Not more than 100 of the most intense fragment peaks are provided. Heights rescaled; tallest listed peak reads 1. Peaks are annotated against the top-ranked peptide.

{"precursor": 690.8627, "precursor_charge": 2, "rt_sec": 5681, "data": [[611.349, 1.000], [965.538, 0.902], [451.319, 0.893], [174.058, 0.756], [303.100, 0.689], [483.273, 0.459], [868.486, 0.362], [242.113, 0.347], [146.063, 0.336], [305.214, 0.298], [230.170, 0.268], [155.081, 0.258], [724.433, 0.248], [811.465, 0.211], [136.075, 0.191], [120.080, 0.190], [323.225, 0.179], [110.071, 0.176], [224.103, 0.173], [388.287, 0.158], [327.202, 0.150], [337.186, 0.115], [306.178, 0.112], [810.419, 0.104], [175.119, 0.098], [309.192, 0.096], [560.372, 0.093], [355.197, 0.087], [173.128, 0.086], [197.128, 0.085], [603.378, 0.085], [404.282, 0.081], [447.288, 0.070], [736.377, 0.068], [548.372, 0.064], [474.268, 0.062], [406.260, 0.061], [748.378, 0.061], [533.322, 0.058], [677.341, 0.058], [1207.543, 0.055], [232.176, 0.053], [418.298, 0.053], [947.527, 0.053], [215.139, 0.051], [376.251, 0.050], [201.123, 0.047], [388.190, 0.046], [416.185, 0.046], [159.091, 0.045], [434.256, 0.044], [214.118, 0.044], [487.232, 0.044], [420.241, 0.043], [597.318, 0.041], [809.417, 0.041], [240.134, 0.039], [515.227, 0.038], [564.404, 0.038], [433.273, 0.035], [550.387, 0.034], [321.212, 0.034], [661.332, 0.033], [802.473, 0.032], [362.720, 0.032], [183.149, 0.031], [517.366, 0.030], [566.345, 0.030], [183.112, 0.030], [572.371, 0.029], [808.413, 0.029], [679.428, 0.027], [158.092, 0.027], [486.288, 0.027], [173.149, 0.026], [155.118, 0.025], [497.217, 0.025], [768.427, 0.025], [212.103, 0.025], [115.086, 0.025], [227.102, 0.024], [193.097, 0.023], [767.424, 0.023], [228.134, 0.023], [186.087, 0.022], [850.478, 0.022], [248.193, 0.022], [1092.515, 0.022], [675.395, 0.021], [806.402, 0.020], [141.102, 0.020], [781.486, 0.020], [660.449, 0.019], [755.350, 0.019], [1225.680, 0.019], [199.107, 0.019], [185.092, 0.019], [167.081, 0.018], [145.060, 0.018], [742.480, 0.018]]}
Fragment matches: 451.319 [y1 +K[TMTpro]]; 611.349 [y2 +C[Carbamidomethyl]]; 724.433 [y3 +L]; 811.465 [y4 +S]; 868.486 [y5 +G]; 965.538 [y6 +P]; 483.273 [y6^2+]; 174.058 [b1 +[Acetyl]-M]; 303.100 [b2 +E]; 416.185 [b3 +I]; 850.478 [y5-18]; 947.527 [y6-18]; 474.268 [y6-18^2+]; 146.063 [a1]; 388.190 [a3]; 145.060 [internal GS]; 155.081 [internal PG]; 173.128 [internal SL-28]; 183.112 [internal SL-18]; 201.123 [internal SL]; 224.103 [internal PGS-18]; 242.113 [internal PGS]; 355.197 [internal IPGS]; 515.227 [internal PGSLC[Carbamidomethyl]]; 305.214 [whole tag]
Leading candidate: [Acetyl]-MEIPGSLC[Carbamidomethyl]K[TMTpro]
How sure: almost certain, 99%
Modifications: acetylation on the N-terminus, carbamidomethylation on C8 and a TMTpro tag on K9
Elemental formula: C53[13C]7H102N12[15N]2O18S2
Monoisotopic mass: 1379.7113 Da
Mass error: -0.4 ppm
Intensity explained: 64%
Bonds covered: 8 of 8
Protein match: Bifunctional 3'-phosphoadenosine 5'-phosphosulfate synthase 1 (Papss1, Q60967)
Taxon: Mus musculus
Measured neutral mass: 1379.711 Da
Stretches of unproven order: none

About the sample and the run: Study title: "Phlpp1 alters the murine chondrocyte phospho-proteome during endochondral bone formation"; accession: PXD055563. The sample comes from Mus musculus. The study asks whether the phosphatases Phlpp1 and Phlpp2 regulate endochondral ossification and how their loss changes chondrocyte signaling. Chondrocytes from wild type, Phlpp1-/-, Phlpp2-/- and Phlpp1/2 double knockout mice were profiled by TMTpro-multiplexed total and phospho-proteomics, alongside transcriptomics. Sample details: material: chondrocytes; extract: total protein (unenriched); fraction: 01. Digestion was done with trypsin. Tandem mass spectra were obtained on Orbitrap Fusion Lumos.